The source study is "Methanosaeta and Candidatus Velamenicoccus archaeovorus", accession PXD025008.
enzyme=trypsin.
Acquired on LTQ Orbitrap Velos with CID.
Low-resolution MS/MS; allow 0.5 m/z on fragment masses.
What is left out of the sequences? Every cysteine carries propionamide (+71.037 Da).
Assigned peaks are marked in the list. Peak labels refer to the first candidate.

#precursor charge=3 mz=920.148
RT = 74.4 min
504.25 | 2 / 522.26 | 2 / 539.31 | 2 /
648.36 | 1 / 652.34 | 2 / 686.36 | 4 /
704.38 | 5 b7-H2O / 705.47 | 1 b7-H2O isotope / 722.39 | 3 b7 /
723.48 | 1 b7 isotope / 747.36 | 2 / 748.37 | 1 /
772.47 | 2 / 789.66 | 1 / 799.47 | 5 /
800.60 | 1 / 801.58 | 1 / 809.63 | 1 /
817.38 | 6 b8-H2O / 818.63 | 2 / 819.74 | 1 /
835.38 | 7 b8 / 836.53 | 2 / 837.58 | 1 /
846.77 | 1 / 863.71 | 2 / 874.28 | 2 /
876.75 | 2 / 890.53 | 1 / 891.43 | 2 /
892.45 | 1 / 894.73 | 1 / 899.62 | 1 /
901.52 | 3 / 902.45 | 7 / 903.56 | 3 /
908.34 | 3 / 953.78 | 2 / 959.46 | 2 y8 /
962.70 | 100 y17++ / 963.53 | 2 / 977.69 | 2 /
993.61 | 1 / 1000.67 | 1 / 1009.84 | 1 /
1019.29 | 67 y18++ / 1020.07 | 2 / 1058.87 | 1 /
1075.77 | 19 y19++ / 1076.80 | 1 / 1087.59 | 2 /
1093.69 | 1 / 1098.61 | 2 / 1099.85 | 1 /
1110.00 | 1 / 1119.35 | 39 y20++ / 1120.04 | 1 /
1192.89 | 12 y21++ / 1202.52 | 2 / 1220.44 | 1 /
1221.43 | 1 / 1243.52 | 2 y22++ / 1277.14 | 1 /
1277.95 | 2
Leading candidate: SDATFSILPTPVITIDKPN[Deamidated]GSEIWR - moderate, 80%
Neutral mass: 2757.422 Da